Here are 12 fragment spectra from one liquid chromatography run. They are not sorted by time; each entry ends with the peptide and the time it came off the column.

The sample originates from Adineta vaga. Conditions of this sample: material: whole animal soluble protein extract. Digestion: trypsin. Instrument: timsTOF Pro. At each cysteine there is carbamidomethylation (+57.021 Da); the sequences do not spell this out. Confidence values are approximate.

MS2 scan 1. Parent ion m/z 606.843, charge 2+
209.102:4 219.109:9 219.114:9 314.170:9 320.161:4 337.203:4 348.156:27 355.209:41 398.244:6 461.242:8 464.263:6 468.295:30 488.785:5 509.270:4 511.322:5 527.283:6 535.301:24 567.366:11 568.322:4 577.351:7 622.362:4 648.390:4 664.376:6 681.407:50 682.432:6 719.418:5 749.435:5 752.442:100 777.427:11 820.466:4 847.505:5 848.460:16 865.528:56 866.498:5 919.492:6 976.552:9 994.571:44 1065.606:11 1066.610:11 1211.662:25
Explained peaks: {"y3": 355.209, "y4": 468.295, "y5": 567.366, "y6": 681.407, "y7": 752.442, "y8": 865.528, "y9": 994.571, "y10": 1065.606, "b2": 219.114, "b3": 348.156, "b4": 461.242, "y6-NH3": 664.376, "y9-H2O": 976.552, "y9-H2O(2+)": 488.785, "a3": 320.161, "internal HA": 209.102, "internal AEL": 314.170, "internal LANV": 398.244, "internal NVIH": 464.263, "y10 isotope": 1066.610}
Sequence: FAELANVIHAK (firm, 99%)
Retention time: 41.9 min

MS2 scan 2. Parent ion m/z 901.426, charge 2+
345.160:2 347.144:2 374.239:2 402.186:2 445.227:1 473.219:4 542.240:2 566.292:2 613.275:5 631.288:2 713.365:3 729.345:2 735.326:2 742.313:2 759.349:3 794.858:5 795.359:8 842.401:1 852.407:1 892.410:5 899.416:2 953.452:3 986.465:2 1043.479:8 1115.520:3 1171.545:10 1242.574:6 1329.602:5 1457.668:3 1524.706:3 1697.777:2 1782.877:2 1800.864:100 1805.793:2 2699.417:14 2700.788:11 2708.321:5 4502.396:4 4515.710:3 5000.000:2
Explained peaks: {"y4": 566.292, "y5": 713.365, "y6": 842.401, "y7": 899.416, "y8": 986.465, "y9": 1043.479, "y11": 1171.545, "y12": 1242.574, "y13": 1329.602, "y15": 1457.668, "y15(2+)": 729.345, "y16(2+)": 794.858, "b3": 345.160, "b4": 402.186, "b5": 473.219, "b7": 631.288, "b9": 759.349, "b6-H2O": 542.240, "b7-H2O": 613.275, "b9-NH3": 742.313, "a5": 445.227, "precursor-H2O(2+)": 892.410, "y16(2+) isotope": 795.359}
Sequence: NVMGASAGAGSGEFDIYR (good, 90%)
Retention time: 54.0 min

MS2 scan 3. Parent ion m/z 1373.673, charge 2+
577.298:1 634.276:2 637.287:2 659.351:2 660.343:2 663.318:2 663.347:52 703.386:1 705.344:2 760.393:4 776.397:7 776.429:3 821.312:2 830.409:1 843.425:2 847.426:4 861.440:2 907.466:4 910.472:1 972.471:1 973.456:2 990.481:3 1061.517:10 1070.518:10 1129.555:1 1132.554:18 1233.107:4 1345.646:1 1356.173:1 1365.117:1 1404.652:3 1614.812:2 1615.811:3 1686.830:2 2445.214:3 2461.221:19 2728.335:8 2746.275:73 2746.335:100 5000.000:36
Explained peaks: {"y5": 663.347, "y6": 776.429, "y7": 907.466, "y8": 1070.518, "y11": 1404.652, "y13": 1614.812, "y14(2+)": 843.425, "y21": 2461.221, "b6": 659.351, "b7": 760.393, "b8": 861.440, "b9": 990.481, "b10": 1061.517, "b11": 1132.554, "b9-H2O": 972.471, "precursor": 2746.335, "internal PIYTTE": 705.344, "y13 isotope": 1615.811}
Sequence: DGIPIYTTEAAPINGYYMIPVYER (firm, 99%)
Retention time: 92.0 min

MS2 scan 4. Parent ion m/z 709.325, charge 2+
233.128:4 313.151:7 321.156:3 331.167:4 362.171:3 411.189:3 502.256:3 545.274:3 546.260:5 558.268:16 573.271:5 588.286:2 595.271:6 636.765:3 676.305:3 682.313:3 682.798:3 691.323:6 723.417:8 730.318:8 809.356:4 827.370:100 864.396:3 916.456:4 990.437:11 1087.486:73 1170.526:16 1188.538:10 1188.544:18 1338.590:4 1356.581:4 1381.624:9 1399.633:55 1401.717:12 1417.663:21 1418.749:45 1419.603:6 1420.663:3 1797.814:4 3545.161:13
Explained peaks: {"y4": 558.268, "y6": 730.318, "y7": 827.370, "y8": 990.437, "y9": 1087.486, "y10": 1188.538, "b3": 331.167, "y2-NH3": 321.156, "y7-H2O": 809.356, "y10-H2O": 1170.526, "b3-H2O": 313.151, "b4-NH3": 411.189, "b5-H2O": 573.271, "internal TPY": 362.171}
Sequence: QTTPYPGDGYYR (firm, 99%)
Retention time: 32.4 min

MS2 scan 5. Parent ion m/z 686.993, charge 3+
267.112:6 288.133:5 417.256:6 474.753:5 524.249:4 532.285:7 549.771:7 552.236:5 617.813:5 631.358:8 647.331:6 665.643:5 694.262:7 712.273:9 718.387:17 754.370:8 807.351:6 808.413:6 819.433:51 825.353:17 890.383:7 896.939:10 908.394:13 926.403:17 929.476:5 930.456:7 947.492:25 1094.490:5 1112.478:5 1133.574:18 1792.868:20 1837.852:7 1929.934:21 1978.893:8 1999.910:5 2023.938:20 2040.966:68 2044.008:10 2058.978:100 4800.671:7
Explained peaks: {"y3": 417.256, "y4": 532.285, "y5": 631.358, "y6": 718.387, "y7": 819.433, "y8": 947.492, "y9": 1133.574, "y10(2+)": 617.813, "y12(2+)": 754.370, "y15": 1792.868, "y15(2+)": 896.939, "y16": 1929.934, "b2": 267.112, "b5": 552.236, "b6": 712.273, "b7": 825.353, "b8": 926.403, "b9": 1112.478, "y8-H2O": 929.476, "y8-NH3": 930.456, "b6-H2O": 694.262, "b7-H2O": 807.351, "b8-H2O": 908.394, "b9-H2O": 1094.490, "a5": 524.249, "precursor": 2058.978, "internal TW": 288.133}
Sequence: EHGDLCLTWQTSVDNKR (firm, 99%)
Retention time: 42.1 min

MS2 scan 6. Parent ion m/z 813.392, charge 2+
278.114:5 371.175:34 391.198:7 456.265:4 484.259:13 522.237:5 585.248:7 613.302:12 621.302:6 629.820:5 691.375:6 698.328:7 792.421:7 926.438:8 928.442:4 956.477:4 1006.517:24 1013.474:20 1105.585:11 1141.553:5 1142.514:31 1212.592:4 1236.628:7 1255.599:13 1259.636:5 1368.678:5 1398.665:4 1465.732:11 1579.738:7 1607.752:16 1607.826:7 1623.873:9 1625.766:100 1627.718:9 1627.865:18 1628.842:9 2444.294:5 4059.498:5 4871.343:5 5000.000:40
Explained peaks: {"y4": 585.248, "y5": 698.328, "y7": 926.438, "y8": 1013.474, "y9": 1142.514, "y10": 1255.599, "y11": 1368.678, "y12": 1465.732, "b3": 371.175, "b4": 484.259, "b5": 613.302, "b8": 928.442, "a4": 456.265, "precursor": 1625.766}
Sequence: CPLIESLDLSYCR (firm, 99%)
Retention time: 70.1 min

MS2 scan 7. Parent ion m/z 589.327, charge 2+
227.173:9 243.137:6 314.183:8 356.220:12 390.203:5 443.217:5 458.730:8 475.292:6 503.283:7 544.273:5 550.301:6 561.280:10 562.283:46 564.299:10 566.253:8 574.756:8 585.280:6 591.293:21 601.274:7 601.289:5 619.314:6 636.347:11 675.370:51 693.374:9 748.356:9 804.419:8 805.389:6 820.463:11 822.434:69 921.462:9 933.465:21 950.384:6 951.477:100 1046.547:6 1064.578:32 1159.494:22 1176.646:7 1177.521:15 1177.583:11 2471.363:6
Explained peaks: {"y5": 562.283, "y6": 675.370, "y7": 822.434, "y8": 951.477, "y9": 1064.578, "b2": 227.173, "b3": 356.220, "b4": 503.283, "y3-H2O": 314.183, "y4-H2O": 443.217, "y5-H2O": 544.273, "y7-H2O": 804.419, "y8-H2O": 933.465, "y9-H2O": 1046.547, "a4": 475.292, "internal LEF": 390.203}
Sequence: LLEFLTEQGK (firm, 99%)
Retention time: 62.8 min

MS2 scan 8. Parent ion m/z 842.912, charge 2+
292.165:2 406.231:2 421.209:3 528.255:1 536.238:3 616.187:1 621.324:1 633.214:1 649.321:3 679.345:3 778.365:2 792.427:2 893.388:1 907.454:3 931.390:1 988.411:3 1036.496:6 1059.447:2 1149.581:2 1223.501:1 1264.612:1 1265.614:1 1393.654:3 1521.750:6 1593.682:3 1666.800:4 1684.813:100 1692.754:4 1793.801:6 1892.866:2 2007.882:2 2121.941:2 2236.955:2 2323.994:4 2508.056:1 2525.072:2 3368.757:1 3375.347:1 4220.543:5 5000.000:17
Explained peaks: {"y4": 406.231, "y6": 679.345, "y7": 792.427, "y8": 907.454, "y9": 1036.496, "y10": 1149.581, "y11": 1264.612, "y12": 1393.654, "y13": 1521.750, "b2": 292.165, "b3": 421.209, "b4": 536.238, "b5": 649.321, "b6": 778.365, "b7": 893.388, "a5": 621.324, "precursor": 1684.813, "y11 isotope": 1265.614}
Sequence: YKEDIEDICISATK (firm, 99%)
Retention time: 43.2 min

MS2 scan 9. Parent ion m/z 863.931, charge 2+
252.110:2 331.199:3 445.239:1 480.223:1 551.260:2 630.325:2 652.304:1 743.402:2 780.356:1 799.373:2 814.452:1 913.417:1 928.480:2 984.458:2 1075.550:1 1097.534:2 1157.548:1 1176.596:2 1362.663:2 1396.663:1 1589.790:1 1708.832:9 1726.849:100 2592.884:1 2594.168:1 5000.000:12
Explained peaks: {"y3": 331.199, "y4": 445.239, "y6": 630.325, "y7": 743.402, "y8": 814.452, "y9": 928.480, "y10": 1075.550, "y11": 1176.596, "y13": 1362.663, "y15": 1589.790, "b2": 252.110, "b4": 480.223, "b5": 551.260, "b6": 652.304, "b7": 799.373, "b8": 913.417, "b9": 984.458, "b10": 1097.534, "b13": 1396.663, "precursor": 1726.849}
Sequence: HNLDATFNAINANPSK (firm, 99%)
Retention time: 39.5 min

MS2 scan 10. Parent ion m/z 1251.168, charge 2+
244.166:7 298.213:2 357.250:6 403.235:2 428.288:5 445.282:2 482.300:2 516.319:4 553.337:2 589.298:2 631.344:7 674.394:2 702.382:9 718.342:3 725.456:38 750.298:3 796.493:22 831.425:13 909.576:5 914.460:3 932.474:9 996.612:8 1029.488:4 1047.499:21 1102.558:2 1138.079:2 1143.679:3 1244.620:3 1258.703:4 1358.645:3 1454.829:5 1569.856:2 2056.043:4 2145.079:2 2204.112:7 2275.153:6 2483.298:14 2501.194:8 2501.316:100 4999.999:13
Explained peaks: {"y2": 244.166, "y3": 357.250, "y4": 428.288, "y7": 725.456, "y8": 796.493, "y9": 909.576, "y10": 996.612, "y11": 1143.679, "y12": 1258.703, "y14": 1454.829, "y15": 1569.856, "y21": 2204.112, "y21(2+)": 1102.558, "y22": 2275.153, "y22(2+)": 1138.079, "b3": 298.213, "b4": 445.282, "b5": 516.319, "b6": 631.344, "b7": 702.382, "b8": 831.425, "b9": 932.474, "b10": 1047.499, "b13": 1358.645, "b21": 2145.079, "b9-H2O": 914.460, "b10-H2O": 1029.488, "b20-H2O": 2056.043, "precursor": 2501.316, "internal IAFA": 403.235, "internal PSLAI": 482.300}
Sequence: IIAFADAETDPVDFSIAPSLAIPK (firm, 99%)
Retention time: 95.2 min

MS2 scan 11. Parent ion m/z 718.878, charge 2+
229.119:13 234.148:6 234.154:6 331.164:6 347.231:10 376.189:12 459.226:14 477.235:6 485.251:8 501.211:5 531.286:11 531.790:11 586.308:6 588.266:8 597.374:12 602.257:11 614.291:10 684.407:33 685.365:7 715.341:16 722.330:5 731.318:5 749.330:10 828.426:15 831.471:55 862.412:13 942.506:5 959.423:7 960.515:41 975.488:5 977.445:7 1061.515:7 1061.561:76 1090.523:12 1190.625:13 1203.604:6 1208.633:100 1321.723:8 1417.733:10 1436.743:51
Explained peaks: {"y2": 234.148, "y3": 347.231, "y5": 597.374, "y6": 684.407, "y7": 831.471, "y8": 960.515, "y9": 1061.561, "y9(2+)": 531.286, "y10": 1208.633, "y11": 1321.723, "b2": 229.119, "b3": 376.189, "b4": 477.235, "b8": 977.445, "b9": 1090.523, "b10": 1203.604, "y8-H2O": 942.506, "y10-H2O": 1190.625, "b4-H2O": 459.226, "b5-H2O": 588.266, "b8-H2O": 959.423, "precursor": 1436.743, "internal FSHI": 485.251, "internal EFSH": 501.211, "y9(2+) isotope": 531.790}
Sequence: DLFTEFSHILSK (firm, 99%)
Retention time: 88.2 min

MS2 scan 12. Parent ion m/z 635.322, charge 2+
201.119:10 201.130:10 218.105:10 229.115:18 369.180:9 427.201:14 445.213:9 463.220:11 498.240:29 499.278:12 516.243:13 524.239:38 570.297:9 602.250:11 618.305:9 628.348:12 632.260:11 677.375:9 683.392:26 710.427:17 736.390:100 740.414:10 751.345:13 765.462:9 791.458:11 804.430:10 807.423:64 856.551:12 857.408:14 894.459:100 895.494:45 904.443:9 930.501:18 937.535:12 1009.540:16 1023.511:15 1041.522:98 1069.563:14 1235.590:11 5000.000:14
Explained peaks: {"y4": 524.239, "y6": 736.390, "y7": 807.423, "y8": 894.459, "y9": 1041.522, "b2": 229.115, "b4": 463.220, "y9-H2O": 1023.511, "b4-H2O": 445.213, "b5-H2O": 516.243}
Sequence: EVFSAVIDDFK (firm, 99%)
Retention time: 72.7 min